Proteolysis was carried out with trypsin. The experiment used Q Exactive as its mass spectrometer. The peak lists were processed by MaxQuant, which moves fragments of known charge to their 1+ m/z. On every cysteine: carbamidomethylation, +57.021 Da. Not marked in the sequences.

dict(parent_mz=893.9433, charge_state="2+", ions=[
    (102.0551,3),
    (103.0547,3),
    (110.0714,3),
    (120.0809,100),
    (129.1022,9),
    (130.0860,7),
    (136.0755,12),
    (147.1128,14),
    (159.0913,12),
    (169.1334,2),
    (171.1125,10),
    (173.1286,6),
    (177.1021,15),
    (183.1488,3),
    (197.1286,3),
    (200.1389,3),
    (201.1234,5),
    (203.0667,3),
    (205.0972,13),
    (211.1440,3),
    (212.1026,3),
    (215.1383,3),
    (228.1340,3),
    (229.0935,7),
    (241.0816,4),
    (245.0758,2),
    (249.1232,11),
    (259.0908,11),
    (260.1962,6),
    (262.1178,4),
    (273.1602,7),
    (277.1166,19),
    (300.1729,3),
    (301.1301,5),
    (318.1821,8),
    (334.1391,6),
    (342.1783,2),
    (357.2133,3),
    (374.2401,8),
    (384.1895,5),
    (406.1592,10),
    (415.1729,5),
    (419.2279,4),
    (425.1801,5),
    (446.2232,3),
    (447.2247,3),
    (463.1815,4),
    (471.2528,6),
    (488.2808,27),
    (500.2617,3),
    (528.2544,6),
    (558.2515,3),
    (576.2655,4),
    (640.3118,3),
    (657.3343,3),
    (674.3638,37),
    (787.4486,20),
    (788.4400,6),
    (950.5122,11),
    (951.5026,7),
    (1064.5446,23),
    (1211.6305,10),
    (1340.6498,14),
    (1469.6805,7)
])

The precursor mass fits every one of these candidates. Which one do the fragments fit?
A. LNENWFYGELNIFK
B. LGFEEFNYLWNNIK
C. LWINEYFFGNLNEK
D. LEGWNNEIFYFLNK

(B)
Totals of matched b and y ions: 2 for A, 15 for B, 2 for C and 2 for D.

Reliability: 99%
Annotated peaks: imm(F) = 120.0809 | y5 = 674.3638 | y4 = 488.2808 | y8 = 1064.5446 | y6 = 787.4486 | int. FE = 277.1166 | int. GF-CO = 177.1021 | y1 = 147.1128 | y10 = 1340.6498 | int. GF = 205.0972 | imm(W) = 159.0913 | imm(Y) = 136.0755 | int. EE = 259.0908 | y7 = 950.5122 | int. FE-CO = 249.1232 | b2 = 171.1125 | y9 = 1211.6305 | int. FEE = 406.1592 | y1-H2O = 129.1022 | b3 = 318.1821 | y3 = 374.2401 | int. NN = 229.0935 | y1-NH3 = 130.0860 | y11 = 1469.6805 | int. LWNN = 528.2544 | int. GFE = 334.1391 | y4-NH3 = 471.2528 | y2 = 260.1962 | int. WN = 301.1301 | int. FNY = 425.1801 | int. WNN = 415.1729 | int. FN = 262.1178 | b5 = 576.2655 | a4 = 419.2279 | int. EE-H2O = 241.0816 | int. GFEE = 463.1815 | int. NI-CO = 200.1389 | int. NI = 228.1340 | imm(E) = 102.0551 | b4 = 447.2247 | b5-H2O = 558.2515 | y3-NH3 = 357.2133 | b3-H2O = 300.1729 | y5-NH3 = 657.3343 | int. NNI = 342.1783